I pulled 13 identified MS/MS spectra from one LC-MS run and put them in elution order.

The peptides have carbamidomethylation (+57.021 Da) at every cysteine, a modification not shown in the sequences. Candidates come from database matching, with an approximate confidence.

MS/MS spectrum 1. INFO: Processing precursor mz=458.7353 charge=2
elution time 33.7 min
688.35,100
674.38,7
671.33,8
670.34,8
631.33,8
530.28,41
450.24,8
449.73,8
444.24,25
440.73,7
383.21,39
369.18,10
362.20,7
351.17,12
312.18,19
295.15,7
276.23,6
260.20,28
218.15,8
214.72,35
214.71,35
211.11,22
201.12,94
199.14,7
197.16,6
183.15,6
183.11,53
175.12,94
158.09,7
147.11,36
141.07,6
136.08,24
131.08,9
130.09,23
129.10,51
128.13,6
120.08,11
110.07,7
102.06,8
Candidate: EVGTFAHR, 99%
Precursor error: -0.2 ppm
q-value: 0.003
From protein: Periplasmic nitrate reductase (napA, B9L8L4)
Neutral mass: 915.456 Da
Stretches of unproven order: E1-V2
Ion assignments:
102.06 → a1+
110.07 → immonium H
120.08 → immonium F
158.09 → y1-NH3+
175.12 → y1+
201.12 → a2+
211.11 → b2-H2O+
295.15 → y2-NH3+
312.18 → y2+
369.18 → b4-H2O+
383.21 → y3+
449.73 → precursor-H2O++
530.28 → y4+
631.33 → y5+
670.34 → y6-H2O+
671.33 → y6-NH3+
688.35 → y6+

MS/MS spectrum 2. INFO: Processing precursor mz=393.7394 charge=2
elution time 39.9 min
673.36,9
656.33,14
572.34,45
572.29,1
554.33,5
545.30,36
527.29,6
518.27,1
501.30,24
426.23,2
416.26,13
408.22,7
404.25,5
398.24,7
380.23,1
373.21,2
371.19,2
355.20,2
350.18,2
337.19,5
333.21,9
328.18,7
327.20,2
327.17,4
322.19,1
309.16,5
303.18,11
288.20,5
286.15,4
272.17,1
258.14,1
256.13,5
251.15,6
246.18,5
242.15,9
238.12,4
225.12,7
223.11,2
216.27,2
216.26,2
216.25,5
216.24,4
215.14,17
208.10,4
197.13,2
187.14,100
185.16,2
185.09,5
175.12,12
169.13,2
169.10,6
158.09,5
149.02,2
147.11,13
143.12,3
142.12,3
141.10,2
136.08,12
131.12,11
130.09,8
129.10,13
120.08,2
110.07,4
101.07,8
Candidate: TIAPASVK, 99%
Precursor error: -0.6 ppm
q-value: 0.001
From protein: DNA-directed RNA polymerase subunit beta (rpoB, B9L7J6)
Neutral mass: 785.464 Da
Stretches of unproven order: T1-I2
Ion assignments:
129.10 → y1-H2O+
130.09 → y1-NH3+
141.10 → internal AP-CO
147.11 → y1+
169.10 → internal AP
187.14 → a2+
197.13 → b2-H2O+
215.14 → b2+
238.12 → internal PAS-H2O
242.15 → y5-H2O++
246.18 → y2+
251.15 → y5++
256.13 → internal PAS
258.14 → internal ASV
327.17 → internal APAS
333.21 → y3+
355.20 → internal PASV
404.25 → y4+
501.30 → y5+
554.33 → y6-H2O+
572.34 → y6+

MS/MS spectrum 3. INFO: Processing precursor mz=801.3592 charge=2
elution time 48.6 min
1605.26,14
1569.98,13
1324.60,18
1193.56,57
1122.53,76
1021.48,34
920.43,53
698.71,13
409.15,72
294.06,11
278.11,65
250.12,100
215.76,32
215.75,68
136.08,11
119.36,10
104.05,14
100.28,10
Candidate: NYMATTGANTDSVEK, 90%
Precursor error: -0.0 ppm
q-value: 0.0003
From protein: Lipoprotein (NAMH_0979, B9L9S1)
Neutral mass: 1600.704 Da
Stretches of unproven order: N1-Y2, G7-K15
Ion assignments:
104.05 → immonium M
136.08 → immonium Y
250.12 → a2+
278.11 → b2+
409.15 → b3+
920.43 → y9+
1021.48 → y10+
1122.53 → y11+
1193.56 → y12+
1324.60 → y13+

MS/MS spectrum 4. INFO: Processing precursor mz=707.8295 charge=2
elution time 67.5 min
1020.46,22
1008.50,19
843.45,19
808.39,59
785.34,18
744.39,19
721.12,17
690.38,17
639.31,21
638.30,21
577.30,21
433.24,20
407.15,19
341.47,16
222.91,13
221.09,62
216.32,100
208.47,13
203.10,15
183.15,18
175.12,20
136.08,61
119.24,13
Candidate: YGADTVM(ox)DLSAGAK, 90%
Precursor error: -0.1 ppm
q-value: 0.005
From protein: Phosphomethylpyrimidine synthase (thiC, B9L811)
Neutral mass: 1413.644 Da
Stretches of unproven order: Y1-G2, A3-D4, T5-V6, M7-L9, S10-K14
Ion assignments:
136.08 → immonium Y
221.09 → b2+
407.15 → b4+
433.24 → y5+
744.39 → y8-CH4SO+
808.39 → y8+
843.45 → y9-CH4SO+
1008.50 → y10+

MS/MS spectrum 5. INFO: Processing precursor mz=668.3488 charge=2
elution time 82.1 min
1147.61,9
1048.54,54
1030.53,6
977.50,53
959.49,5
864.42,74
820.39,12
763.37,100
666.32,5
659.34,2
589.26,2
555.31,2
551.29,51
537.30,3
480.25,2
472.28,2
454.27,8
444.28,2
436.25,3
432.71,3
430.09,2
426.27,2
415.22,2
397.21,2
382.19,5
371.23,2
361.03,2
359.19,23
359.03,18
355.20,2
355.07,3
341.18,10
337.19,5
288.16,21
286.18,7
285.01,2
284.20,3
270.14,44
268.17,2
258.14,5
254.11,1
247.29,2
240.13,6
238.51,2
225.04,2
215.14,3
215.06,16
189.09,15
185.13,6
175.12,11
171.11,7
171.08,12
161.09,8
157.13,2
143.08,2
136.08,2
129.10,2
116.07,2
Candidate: TSVALTPDGYGVR, 99%
Precursor error: +0.0 ppm
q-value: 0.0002
From protein: Transmembrane protein (NAMH_0301, B9L7W6)
Neutral mass: 1334.683 Da
Stretches of unproven order: T1-S2, G9-V12
Ion assignments:
136.08 → immonium Y
157.13 → internal AL-CO
161.09 → a2+
171.08 → b2-H2O+
171.11 → internal VA
175.12 → y1+
185.13 → internal AL
189.09 → b2+
215.14 → internal LT
240.13 → internal SVA-H2O
258.14 → internal SVA
268.17 → internal ALT-H2O
270.14 → b3-H2O+
284.20 → internal VAL
286.18 → internal ALT
288.16 → b3+
341.18 → b4-H2O+
359.19 → b4+
371.23 → internal SVAL
382.19 → y7++
432.71 → y8++
444.28 → a5+
454.27 → b5-H2O+
472.28 → b5+
480.25 → y9-H2O++
551.29 → y5+
555.31 → b6-H2O+
589.26 → internal PDGYGV
659.34 → precursor-H2O++
666.32 → y6+
763.37 → y7+
864.42 → y8+
959.49 → y9-H2O+
977.50 → y9+
1030.53 → y10-H2O+
1048.54 → y10+
1147.61 → y11+

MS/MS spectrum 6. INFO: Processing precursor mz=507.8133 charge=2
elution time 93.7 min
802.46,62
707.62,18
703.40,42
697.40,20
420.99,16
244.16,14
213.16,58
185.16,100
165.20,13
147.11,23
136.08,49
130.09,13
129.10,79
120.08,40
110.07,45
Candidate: VLVSGIALDK, 90%
Precursor error: -0.0 ppm
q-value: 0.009
From protein: Aspartokinase (NAMH_1214, B9LAF0)
Neutral mass: 1013.612 Da
Stretches of unproven order: V1-L2, S4-D9
Ion assignments:
129.10 → y1-H2O+
130.09 → y1-NH3+
147.11 → y1+
185.16 → a2+
213.16 → b2+
703.40 → y7+
802.46 → y8+

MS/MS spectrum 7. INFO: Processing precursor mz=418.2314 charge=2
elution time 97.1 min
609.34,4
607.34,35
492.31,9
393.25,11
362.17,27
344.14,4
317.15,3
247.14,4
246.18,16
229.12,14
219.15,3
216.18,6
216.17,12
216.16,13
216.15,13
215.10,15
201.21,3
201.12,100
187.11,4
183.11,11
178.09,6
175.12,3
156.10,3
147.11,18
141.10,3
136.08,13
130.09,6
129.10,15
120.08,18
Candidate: DLDVFVK, 99%
Precursor error: -0.6 ppm
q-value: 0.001
From protein: GTP 3',8-cyclase (moaA, B9L851)
Neutral mass: 834.448 Da
Stretches of unproven order: D1-L2
Ion assignments:
120.08 → immonium F
129.10 → y1-H2O+
130.09 → y1-NH3+
147.11 → y1+
187.11 → internal DV-CO
201.12 → a2+
215.10 → internal DV
219.15 → internal VF-CO
229.12 → b2+
246.18 → y2+
247.14 → internal VF
344.14 → b3+
362.17 → internal DVF
393.25 → y3+
492.31 → y4+
607.34 → y5+

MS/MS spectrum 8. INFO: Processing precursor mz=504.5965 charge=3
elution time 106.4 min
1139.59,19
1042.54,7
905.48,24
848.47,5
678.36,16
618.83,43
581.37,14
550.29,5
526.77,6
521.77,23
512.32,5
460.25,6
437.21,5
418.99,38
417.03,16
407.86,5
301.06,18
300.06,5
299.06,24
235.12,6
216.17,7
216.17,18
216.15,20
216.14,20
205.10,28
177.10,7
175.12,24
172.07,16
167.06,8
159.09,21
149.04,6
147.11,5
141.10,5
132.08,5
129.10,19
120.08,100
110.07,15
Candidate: FGAPPHGGFALGLDR, 99%
Precursor error: -0.3 ppm
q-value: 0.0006
From protein: Aspartate--tRNA(Asp/Asn) ligase (aspS, B9L9Y6)
Neutral mass: 1510.768 Da
Stretches of unproven order: F1-G2, G8-L11, G12-D14
Ion assignments:
110.07 → immonium H
120.08 → immonium F
175.12 → y1+
177.10 → a2+
205.10 → b2+
235.12 → internal PH
460.25 → y4+
521.77 → y10++
526.77 → b11++
618.83 → y12++
848.47 → y8+
905.48 → y9+
1042.54 → y10+
1139.59 → y11+

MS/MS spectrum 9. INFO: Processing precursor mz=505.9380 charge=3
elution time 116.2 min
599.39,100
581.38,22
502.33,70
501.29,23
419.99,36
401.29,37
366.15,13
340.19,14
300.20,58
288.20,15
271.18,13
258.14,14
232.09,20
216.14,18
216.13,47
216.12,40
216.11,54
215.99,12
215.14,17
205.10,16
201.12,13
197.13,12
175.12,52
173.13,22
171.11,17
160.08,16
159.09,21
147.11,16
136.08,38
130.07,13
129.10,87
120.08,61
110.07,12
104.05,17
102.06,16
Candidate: MKEWLDNPTLLR, 90%
Precursor error: +0.4 ppm
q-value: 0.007
From protein: Aconitate hydratase B (acnB, B9L6J0)
Neutral mass: 1514.792 Da
Stretches of unproven order: M1-N7
Ion assignments:
102.06 → immonium E
104.05 → immonium M
159.09 → immonium W
175.12 → y1+
271.18 → y2-NH3+
288.20 → y2+
300.20 → y5++
401.29 → y3+
502.33 → y4+
581.38 → y5-H2O+
599.39 → y5+

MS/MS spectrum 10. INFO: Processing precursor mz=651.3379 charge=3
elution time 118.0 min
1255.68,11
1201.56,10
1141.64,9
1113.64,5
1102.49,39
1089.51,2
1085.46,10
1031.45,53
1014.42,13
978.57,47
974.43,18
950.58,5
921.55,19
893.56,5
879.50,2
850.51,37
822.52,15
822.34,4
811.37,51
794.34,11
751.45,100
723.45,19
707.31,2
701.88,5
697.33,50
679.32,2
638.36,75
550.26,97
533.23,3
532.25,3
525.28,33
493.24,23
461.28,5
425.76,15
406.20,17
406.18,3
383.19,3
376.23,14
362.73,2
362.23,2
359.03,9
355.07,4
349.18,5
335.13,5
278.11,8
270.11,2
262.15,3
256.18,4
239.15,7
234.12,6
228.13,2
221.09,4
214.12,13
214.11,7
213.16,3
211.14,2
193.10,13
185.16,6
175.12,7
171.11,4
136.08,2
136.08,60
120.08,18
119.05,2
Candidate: VRPGDIIVAGYNFGSGSSR, 99%
Precursor error: +0.4 ppm
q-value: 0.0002
From protein: 3-isopropylmalate dehydratase small subunit (leuD, B9L5K2)
Neutral mass: 1950.992 Da
Stretches of unproven order: V1-R2, P3-D5
Ion assignments:
120.08 → b2-NH3++
136.08 → immonium Y
171.11 → internal VA
175.12 → y1+
185.16 → internal IV-CO
193.10 → internal GY-CO
213.16 → internal IV
221.09 → internal GY
228.13 → internal VAG
239.15 → b2-NH3+
256.18 → b2+
262.15 → y2+
270.11 → internal PGD
278.11 → internal YN
335.13 → internal GYN
349.18 → y3+
376.23 → b7++
383.19 → internal PGDI
406.20 → y4+
425.76 → b8++
461.28 → b9++
493.24 → y5+
525.28 → b5+
532.25 → y6-H2O+
533.23 → y6-NH3+
550.26 → y6+
638.36 → b6+
679.32 → y7-H2O+
697.33 → y7+
701.88 → b13++
723.45 → a7+
751.45 → b7+
794.34 → y8-NH3+
811.37 → y8+
822.52 → a8+
850.51 → b8+
893.56 → a9+
921.55 → b9+
950.58 → a10+
974.43 → y9+
978.57 → b10+
1014.42 → y10-NH3+
1031.45 → y10+
1085.46 → y11-NH3+
1102.49 → y11+
1113.64 → a11+
1141.64 → b11+
1201.56 → y12+
1255.68 → b12+

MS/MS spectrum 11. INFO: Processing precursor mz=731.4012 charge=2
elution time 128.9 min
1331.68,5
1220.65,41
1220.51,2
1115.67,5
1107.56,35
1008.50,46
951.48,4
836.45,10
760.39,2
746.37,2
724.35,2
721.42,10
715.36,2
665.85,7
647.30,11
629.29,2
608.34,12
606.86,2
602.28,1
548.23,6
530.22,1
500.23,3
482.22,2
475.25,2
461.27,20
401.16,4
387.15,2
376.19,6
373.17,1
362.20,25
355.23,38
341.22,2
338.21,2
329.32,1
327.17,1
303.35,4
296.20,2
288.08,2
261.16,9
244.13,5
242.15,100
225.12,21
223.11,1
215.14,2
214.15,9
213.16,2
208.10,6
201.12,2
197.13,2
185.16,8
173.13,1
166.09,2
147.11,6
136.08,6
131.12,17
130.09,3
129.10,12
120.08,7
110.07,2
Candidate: IQLVGDDLFVTNK, 99%
Precursor error: +0.2 ppm
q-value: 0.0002
From protein: Enolase (eno, B9L7U3)
Neutral mass: 1460.788 Da
Stretches of unproven order: I1-Q2
Ion assignments:
120.08 → immonium F
129.10 → y1-H2O+
130.09 → y1-NH3+
147.11 → y1+
173.13 → internal VT-CO
185.16 → internal LV-CO
201.12 → internal VT
213.16 → internal LV
214.15 → a2+
225.12 → b2-NH3+
242.15 → b2+
244.13 → y2-NH3+
261.16 → y2+
288.08 → internal GDD
338.21 → b3-NH3+
341.22 → internal QLV
355.23 → b3+
362.20 → y3+
376.19 → internal DLF
387.15 → internal VGDD
401.16 → internal GDDL
461.27 → y4+
475.25 → internal DLFV
608.34 → y5+
665.85 → y12-H2O++
721.42 → y6+
724.35 → b7-NH3+
836.45 → y7+
951.48 → y8+
1008.50 → y9+
1107.56 → y10+
1220.65 → y11+
1331.68 → y12-NH3+

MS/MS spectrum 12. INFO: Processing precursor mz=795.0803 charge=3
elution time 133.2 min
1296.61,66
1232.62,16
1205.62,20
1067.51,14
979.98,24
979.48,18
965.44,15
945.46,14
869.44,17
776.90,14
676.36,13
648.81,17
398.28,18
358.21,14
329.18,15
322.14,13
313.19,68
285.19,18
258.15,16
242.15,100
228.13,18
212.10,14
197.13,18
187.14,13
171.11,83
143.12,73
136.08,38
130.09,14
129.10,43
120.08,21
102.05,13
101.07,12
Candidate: GLAALGYTLNLPEEDKYLM(ox)QK, 90%
Precursor error: +2.1 ppm
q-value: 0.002
From protein: ATP-dependent zinc metalloprotease FtsH (ftsH, B9L7G5)
Neutral mass: 2382.219 Da
Stretches of unproven order: G1-L2, G6-Y7, T8-L11, P12-K21
Ion assignments:
101.07 → immonium Q
102.05 → immonium E
129.10 → y1-H2O+
130.09 → y1-NH3+
136.08 → immonium Y
143.12 → a2+
171.11 → b2+
228.13 → internal LN
242.15 → b3+
258.15 → y2-NH3+
285.19 → a4+
313.19 → b4+
322.14 → internal GYT
329.18 → internal TLN
358.21 → y3-CH4SO+
648.81 → y10++
869.44 → y14++
979.48 → y16++
979.98 → y16++ isotope
1232.62 → y10-CH4SO+
1296.61 → y10+

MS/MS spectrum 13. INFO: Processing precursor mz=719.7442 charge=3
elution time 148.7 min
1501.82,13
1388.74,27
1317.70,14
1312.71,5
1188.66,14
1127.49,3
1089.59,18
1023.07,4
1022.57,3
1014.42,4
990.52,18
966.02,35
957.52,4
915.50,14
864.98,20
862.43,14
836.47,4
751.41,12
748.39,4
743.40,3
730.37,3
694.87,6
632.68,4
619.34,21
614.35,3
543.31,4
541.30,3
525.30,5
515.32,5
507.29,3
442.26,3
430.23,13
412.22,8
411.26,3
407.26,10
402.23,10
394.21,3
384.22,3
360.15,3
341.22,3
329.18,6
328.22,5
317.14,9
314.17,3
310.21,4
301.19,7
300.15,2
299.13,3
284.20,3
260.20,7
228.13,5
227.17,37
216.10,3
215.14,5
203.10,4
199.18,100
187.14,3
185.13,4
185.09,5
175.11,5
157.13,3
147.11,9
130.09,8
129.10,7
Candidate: IITTGGIIAEVVKNEPDFLK, 99%
Precursor error: +0.7 ppm
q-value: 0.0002
From protein: Sec translocon accessory complex subunit YajC (yajC, B9L683)
Neutral mass: 2156.211 Da
Stretches of unproven order: P16-D17
Ion assignments:
129.10 → y1-H2O+
130.09 → y1-NH3+
147.11 → y1+
157.13 → internal IA-CO
175.11 → internal TT-CO
185.09 → internal TT-H2O
185.13 → internal IA
187.14 → internal IT-CO
199.18 → a2+
203.10 → internal TT
215.14 → internal IT
216.10 → internal TGG
227.17 → b2+
228.13 → internal GGI
260.20 → y2+
284.20 → internal GII
300.15 → internal AEV
310.21 → b3-H2O+
314.17 → internal IAE
317.14 → internal TTGG
328.22 → b3+
329.18 → internal TGGI
341.22 → internal GGII
360.15 → internal PDF
407.26 → y3+
411.26 → b4-H2O+
515.32 → a6+
525.30 → b6-H2O+
543.31 → b6+
619.34 → y5+
694.87 → y12++
730.37 → y6-H2O+
748.39 → y6+
751.41 → y13++
836.47 → y15++
862.43 → y7+
864.98 → y16++
915.50 → y17++
957.52 → y18-NH3++
966.02 → y18++
990.52 → y8+
1022.57 → y19++
1023.07 → y19++ isotope
1089.59 → y9+
1188.66 → y10+
1317.70 → y11+
1388.74 → y12+
1501.82 → y13+

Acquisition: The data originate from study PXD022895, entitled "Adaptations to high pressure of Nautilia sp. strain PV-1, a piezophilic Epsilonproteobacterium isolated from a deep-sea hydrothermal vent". The sample material stems from Nautilia sp. PV-1. The study examines how hydrostatic pressure affects protein expression in a piezophilic, thermophilic, chemolithoautotrophic deep-sea vent bacterium. Cells were grown in a high-pressure continuous culture at high pressure (20 MPa) and low pressure, and in low-pressure batch culture, and compared by label-free spectral-counting proteomics with two biological and two technical replicates. Cells lysed in Laemmli buffer with sonication and urea, SDS-PAGE gel bands trypsin-digested, peptides desalted on a precolumn and separated on a 75 µm nano column; label-free spectral counting on Q Exactive HF with nanoelectrospray. The sample: strain: PV-1; material: cells; genome: NZ_CP026530. Cleaved with trypsin. The experiment used Q Exactive HF as its mass spectrometer.